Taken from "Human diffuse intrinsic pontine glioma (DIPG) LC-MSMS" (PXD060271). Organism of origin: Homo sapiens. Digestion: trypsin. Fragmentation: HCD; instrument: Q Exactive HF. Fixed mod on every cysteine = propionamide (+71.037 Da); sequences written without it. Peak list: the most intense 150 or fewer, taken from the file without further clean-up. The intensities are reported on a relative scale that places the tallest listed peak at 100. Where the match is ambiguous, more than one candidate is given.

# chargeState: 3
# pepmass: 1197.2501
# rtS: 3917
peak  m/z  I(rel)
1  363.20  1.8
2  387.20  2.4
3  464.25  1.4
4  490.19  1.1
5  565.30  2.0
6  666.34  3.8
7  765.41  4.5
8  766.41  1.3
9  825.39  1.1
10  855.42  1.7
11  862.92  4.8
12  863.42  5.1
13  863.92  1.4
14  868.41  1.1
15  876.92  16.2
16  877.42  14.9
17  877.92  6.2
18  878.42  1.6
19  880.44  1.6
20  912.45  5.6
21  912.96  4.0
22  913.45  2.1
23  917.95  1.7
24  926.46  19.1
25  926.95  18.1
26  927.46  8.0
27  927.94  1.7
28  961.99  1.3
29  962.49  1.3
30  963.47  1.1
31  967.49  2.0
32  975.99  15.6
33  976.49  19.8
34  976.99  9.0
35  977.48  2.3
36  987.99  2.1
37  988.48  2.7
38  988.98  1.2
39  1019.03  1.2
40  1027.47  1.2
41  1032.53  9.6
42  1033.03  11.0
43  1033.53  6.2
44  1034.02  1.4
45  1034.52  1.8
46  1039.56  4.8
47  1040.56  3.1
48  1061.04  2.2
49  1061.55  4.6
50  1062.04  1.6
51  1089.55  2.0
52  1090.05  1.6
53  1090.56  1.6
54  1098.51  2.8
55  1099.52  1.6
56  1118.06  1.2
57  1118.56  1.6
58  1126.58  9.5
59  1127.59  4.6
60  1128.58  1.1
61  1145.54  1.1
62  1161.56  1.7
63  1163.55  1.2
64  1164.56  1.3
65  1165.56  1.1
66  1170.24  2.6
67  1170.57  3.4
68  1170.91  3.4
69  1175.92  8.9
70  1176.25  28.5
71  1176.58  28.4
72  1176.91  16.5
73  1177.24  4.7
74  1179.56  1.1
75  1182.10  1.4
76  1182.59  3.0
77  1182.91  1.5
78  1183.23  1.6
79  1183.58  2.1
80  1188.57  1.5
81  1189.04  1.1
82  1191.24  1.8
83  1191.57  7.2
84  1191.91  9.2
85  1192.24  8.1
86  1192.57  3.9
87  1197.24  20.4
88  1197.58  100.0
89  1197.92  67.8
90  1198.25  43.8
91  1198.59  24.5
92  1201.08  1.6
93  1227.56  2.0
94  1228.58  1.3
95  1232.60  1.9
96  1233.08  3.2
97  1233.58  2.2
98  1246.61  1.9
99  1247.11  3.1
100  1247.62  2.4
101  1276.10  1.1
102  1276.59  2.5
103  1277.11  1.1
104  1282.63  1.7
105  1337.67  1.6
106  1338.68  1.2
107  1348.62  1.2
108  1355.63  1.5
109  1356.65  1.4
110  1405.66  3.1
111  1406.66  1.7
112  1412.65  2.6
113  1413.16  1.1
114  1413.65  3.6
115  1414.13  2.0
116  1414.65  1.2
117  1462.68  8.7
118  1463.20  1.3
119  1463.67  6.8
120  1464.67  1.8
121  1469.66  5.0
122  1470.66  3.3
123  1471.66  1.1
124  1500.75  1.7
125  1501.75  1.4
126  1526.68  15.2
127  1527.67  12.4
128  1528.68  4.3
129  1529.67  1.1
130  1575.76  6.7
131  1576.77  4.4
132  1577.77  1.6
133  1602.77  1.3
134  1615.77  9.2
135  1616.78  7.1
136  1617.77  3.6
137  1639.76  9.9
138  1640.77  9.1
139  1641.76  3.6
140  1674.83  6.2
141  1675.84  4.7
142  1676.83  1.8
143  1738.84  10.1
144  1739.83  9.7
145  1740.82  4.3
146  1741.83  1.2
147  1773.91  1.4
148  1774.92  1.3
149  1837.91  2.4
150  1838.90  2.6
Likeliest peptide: TERPVNSAALSPNYDHVVLGGGQEAM(+15.99)DVTTTSTR, probability 0.99
Error: +4.7 ppm; Matched intensity: 60%; Organism: Homo sapiens; Observed mass: 3588.728 Da; Order taken from the database: T1-R3, P4-A8, P12-N13, S32-R34
Ions assigned:
- y3, 363.20
- b3, 387.20
- y4, 464.25
- internal PNYD, 490.19
- y5, 565.30
- y6, 666.34
- y7, 765.41
- y7 M+1, 766.41
- b8, 855.42
- b16-NH3++, 868.41
- b16++, 876.92
- b16++ M+1, 877.42
- b16++ M+2, 877.92
- b16++ M+3, 878.42
- y8, 880.44
- b17-NH3++, 917.95
- b9, 926.46
- b9 M+1, 927.46
- y9-CH4SO, 963.47
- b18-NH3++, 967.49
- b18++, 975.99
- b18++ M+1, 976.49
- b18++ M+2, 976.99
- b18++ M+3, 977.48
- y19++, 987.99
- y9, 1027.47
- b19++, 1032.53
- b19++ M+1, 1033.03
- b19++ M+2, 1033.53
- y10-CH4SO, 1034.52
- b10, 1039.56
- b10 M+1, 1040.56
- b20++, 1061.04
- b20++ M+1, 1061.55
- b21++, 1089.55
- b21++ M+1, 1090.05
- b21++ M+2, 1090.56
- y10, 1098.51
- y10 M+1, 1099.52
- b22++, 1118.06
- b22++ M+1, 1118.56
- b11, 1126.58
- b11 M+1, 1127.59
- y11-CH4SO, 1163.55
- y11-CH4SO M+1, 1164.56
- y11-CH4SO M+2, 1165.56
- p-CH4SO+++, 1175.92
- p-CH4SO+++ M+1, 1176.25
- p-CH4SO+++ M+2, 1176.58
- p-CH4SO+++ M+3, 1176.91
- b23++, 1182.10
- b23++ M+1, 1182.59
- p-H2O+++, 1191.24
- p-NH3+++, 1191.57
- p-NH3+++ M+1, 1191.91
- p-NH3+++ M+2, 1192.24
- p-NH3+++ M+3, 1192.57
- p+++, 1197.24
- y11, 1227.56
- y23++, 1232.60
- b24++, 1246.61
- b24++ M+1, 1247.11
- b24++ M+2, 1247.62
- y24++, 1276.10
- y24++ M+1, 1276.59
- b13, 1337.67
- b13 M+1, 1338.68
- y12, 1355.63
- y12 M+1, 1356.65
- y14-CH4SO, 1405.66
- y14-CH4SO M+1, 1406.66
- y13, 1412.65
- y13 M+1, 1413.65
- y13 M+2, 1414.65
- b28++, 1462.68
- y14, 1469.66
- y14 M+1, 1470.66
- y14 M+2, 1471.66
- b14, 1500.75
- b14 M+1, 1501.75
- y15, 1526.68
- y15 M+1, 1527.67
- y15 M+2, 1528.68
- y15 M+3, 1529.67
- y16-CH4SO, 1575.76
- y16-CH4SO M+1, 1576.77
- y16-CH4SO M+2, 1577.77
- b15, 1615.77
- b15 M+1, 1616.78
- b15 M+2, 1617.77
- y16, 1639.76
- y16 M+1, 1640.77
- y16 M+2, 1641.76
- y17-CH4SO, 1674.83
- y17-CH4SO M+1, 1675.84
- y17, 1738.84
- y17 M+1, 1739.83
- y18-CH4SO, 1773.91
- y18-CH4SO M+1, 1774.92
- y18, 1837.91
- y18 M+1, 1838.90